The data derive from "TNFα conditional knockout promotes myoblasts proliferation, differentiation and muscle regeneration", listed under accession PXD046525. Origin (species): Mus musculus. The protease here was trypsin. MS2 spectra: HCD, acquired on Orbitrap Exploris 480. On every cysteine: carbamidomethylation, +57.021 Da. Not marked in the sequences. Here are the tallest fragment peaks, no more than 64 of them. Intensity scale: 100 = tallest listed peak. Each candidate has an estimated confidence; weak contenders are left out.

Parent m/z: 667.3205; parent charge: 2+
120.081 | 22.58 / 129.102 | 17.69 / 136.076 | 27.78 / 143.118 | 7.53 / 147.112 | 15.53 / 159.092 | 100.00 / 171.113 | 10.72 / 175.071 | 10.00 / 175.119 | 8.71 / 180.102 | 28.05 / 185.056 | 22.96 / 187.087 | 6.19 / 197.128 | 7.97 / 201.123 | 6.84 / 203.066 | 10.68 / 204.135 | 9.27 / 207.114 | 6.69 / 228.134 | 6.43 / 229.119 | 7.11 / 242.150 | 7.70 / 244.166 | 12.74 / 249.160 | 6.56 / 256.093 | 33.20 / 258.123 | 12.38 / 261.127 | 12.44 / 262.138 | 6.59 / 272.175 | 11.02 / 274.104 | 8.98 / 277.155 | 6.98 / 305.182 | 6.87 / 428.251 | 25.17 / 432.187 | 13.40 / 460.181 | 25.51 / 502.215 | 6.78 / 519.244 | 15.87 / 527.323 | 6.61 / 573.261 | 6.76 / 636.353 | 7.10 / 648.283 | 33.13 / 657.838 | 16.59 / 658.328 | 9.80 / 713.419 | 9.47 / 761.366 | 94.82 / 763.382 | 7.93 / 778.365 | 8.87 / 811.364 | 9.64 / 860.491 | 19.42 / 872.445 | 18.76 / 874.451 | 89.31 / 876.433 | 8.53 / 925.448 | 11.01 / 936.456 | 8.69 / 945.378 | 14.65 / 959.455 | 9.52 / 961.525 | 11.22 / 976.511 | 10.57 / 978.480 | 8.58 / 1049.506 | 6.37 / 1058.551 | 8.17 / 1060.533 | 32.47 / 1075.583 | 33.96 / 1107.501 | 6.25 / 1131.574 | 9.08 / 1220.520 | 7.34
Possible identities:
1. DSAWILEQEDK 99%
Elemental formula: C58H88N14O22
Precursor error: +5.0 ppm
Matched intensity: 54%
Cleavages seen: 8 of 10
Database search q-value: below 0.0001
Ions assigned: y1-H2O (129.102), y1 (147.112), immonium W (159.092), a2 (175.071), b2-H2O (185.056), b2 (203.066), b3-H2O (256.093), internal AW (258.123), y2 (262.138), b3 (274.104), a4 (432.187), b4 (460.181), y4-NH3 (502.215), y4 (519.244), b5 (573.261), y5 (648.283), y6 (761.366), y7 (874.451), b8-H2O (925.448), y8 (1060.533), y9 (1131.574)